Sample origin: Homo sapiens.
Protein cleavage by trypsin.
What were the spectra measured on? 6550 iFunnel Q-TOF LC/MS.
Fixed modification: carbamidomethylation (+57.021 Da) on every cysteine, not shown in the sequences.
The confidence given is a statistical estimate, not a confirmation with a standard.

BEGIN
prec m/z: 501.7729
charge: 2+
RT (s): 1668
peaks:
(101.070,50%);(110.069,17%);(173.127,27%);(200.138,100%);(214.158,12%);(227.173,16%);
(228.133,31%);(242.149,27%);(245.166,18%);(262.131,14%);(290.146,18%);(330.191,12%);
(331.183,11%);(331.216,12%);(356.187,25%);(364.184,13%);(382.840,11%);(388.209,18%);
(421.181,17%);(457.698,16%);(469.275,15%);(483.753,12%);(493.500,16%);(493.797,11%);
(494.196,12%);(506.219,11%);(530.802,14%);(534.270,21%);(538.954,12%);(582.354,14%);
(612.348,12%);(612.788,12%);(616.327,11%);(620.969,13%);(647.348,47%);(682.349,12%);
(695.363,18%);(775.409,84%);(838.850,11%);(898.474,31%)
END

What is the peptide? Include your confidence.
NLQLLMDR, almost certain

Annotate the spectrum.
m/z 290.146: y2
m/z 421.181: y3
m/z 534.270: y4
m/z 647.348: y5
m/z 775.409: y6
m/z 388.209: y6^2
m/z 228.133: b2
m/z 356.187: b3
m/z 469.275: b4
m/z 582.354: b5
m/z 200.138: a2
m/z 227.173: internal LL
m/z 242.149: internal LQ
m/z 101.070: immonium Q

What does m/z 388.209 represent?
At m/z 388.209 the ion is y6^2, which denotes the last 6 residues (QLLMDR), charge 2+.

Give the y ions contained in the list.
y2, y3, y4, y5 and y6.

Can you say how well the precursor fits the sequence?
From the calculated m/z, 501.7737, an error of -1.5 ppm follows.

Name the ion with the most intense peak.
Assignment for m/z 200.138: a2, i.e. the first 2 residues (NL), charge 1+, minus CO.